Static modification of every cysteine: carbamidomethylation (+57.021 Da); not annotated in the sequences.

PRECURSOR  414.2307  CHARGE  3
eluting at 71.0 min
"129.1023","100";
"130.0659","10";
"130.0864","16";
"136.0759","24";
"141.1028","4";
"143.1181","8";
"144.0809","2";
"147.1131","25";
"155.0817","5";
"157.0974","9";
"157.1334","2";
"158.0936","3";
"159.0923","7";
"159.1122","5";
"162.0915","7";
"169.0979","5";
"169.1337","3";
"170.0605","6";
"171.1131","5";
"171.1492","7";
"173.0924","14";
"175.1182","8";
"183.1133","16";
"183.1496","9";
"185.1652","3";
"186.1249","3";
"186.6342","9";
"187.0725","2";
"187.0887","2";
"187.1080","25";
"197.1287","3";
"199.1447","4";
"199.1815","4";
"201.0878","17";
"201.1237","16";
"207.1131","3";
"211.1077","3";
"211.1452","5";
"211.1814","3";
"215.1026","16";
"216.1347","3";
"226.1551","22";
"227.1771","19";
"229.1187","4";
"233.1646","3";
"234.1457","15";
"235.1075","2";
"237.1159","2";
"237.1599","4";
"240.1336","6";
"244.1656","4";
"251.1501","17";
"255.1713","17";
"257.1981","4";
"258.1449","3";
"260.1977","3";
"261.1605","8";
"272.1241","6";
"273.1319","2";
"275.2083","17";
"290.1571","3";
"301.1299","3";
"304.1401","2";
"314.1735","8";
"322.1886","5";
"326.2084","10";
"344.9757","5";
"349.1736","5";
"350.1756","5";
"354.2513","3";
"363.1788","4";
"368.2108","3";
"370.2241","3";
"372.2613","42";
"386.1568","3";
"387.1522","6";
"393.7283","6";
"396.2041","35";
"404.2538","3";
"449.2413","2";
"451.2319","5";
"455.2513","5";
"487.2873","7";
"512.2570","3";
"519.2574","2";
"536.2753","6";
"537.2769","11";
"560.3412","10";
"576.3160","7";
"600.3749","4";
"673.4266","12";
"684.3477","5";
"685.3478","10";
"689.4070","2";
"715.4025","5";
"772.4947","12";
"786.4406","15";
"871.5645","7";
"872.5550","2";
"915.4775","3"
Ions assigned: 147.1131 y1, 275.2083 y2, 372.2613 y3, 186.6342 y3^2, 487.2873 y4, 600.3749 y5, 715.4025 y6, 786.4406 y7, 915.4775 y8, 255.1713 b2, 326.2084 b3, 455.2513 b4, 129.1023 y1-H2O, 130.0864 y1-NH3, 257.1981 y2-H2O, 354.2513 y3-H2O, 449.2413 y8-H2O^2, 237.1599 b2-H2O, 227.1771 a2, 272.1241 internal-AEA, 387.1522 internal-AEAD
Candidates:
* [Acetyl]-IVAEADIDPKK | 85%
* something unlisted | 15%
Modified residues: acetylation on the N-terminus
Chemical formula: C55H93N13O19
Calculated monoisotopic mass: 1239.6711 Da
Precursor mass error: -0.6 ppm
Explained intensity: 37%
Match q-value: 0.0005
Neutral mass: 1239.670 Da

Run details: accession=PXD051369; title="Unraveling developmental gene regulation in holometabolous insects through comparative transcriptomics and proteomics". The specimen is from Bombyx mori. Experimental condition: material: whole animal; time: egg, freshly laid (white); stage: egg. Digestion protease: trypsin. Precursors were fragmented using HCD; instrument: Orbitrap Exploris 480.